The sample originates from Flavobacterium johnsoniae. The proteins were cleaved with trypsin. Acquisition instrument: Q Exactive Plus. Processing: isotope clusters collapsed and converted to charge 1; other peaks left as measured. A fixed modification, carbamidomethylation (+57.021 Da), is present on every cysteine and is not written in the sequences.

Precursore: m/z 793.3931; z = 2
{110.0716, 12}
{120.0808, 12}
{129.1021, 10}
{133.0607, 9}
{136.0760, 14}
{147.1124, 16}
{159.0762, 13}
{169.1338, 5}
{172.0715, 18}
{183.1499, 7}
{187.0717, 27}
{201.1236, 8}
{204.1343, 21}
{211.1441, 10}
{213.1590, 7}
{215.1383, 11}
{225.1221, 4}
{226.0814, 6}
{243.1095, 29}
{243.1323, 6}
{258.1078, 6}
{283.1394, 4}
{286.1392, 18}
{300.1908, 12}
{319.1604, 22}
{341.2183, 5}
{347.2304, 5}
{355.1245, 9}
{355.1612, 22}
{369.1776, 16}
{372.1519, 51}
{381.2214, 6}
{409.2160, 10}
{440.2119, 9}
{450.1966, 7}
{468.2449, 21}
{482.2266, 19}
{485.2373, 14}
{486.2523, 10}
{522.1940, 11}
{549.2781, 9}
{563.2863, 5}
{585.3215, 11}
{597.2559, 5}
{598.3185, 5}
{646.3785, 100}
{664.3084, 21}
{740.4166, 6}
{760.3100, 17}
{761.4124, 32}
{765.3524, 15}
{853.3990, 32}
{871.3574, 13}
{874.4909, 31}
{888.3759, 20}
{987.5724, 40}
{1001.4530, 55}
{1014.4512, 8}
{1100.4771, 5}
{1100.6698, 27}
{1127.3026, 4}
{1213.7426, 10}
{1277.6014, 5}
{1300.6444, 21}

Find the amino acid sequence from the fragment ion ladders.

The precursor, m/z 793.3931 with charge state 2+, has neutral mass 1584.772 Da.

y-ion ladder, read starting at the C-terminus, from H2O plus a proton (19.018):
y1 147.1124: +128.0946 = K
y2 204.1343: +57.0219 = G
y3 319.1604: +115.0261 = tentatively D
y4 482.2266: +163.0662 = Y
y5 597.2559: +115.0293 = D
y6 760.3100: +163.0541 = Y
y7 888.3759: +128.0659 = Q
y8 1001.4530: +113.0771 = L/I
y? 1300.6444: +299.1914 = a stretch of undetermined residues
How far from the last y ion to MH+? 285.13 = a gap that could be E + R, or V + W

b ions, from the N-terminus, starting at a proton (1.007):
b? 187.0717: +186.0644 = a gap that could be W, or A + D, or E + G
b? 286.1392: +99.0675 = V
b? 486.2523: +200.1131 = a gap that could be L/I + S, or T + V
b? 585.3215: +99.0692 = V

Reading, N- to C-terminus: <gap 186.0644>V<gap 200.1131>VLQYDY<gap 115.0261>GK (unresolved stretches are given as masses). Each L may be isoleucine.

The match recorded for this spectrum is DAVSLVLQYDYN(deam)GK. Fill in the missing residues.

Gap 186.0644 -> DA (186.064)
Gap 200.1131 -> SL (200.116)
Gap 115.0261 -> N(deam) (115.027)
Calculated mass 1584.767 Da; observed 1584.772 Da.

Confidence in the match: confident, 99%
Assignments:
mz,ion
129.1021,y1-18
136.0760,Imm-Y
147.1124,y1
159.0762,a2
187.0717,b2
204.1343,y2
286.1392,b3
300.1908,int. VSL
319.1604,y3
341.2183,int. VLQ
355.1612,b4-18
468.2449,b5-18
482.2266,y4
486.2523,b5
585.3215,b6
597.2559,y5
760.3100,y6
871.3574,y7-17
888.3759,y7
1001.4530,y8
1300.6444,y11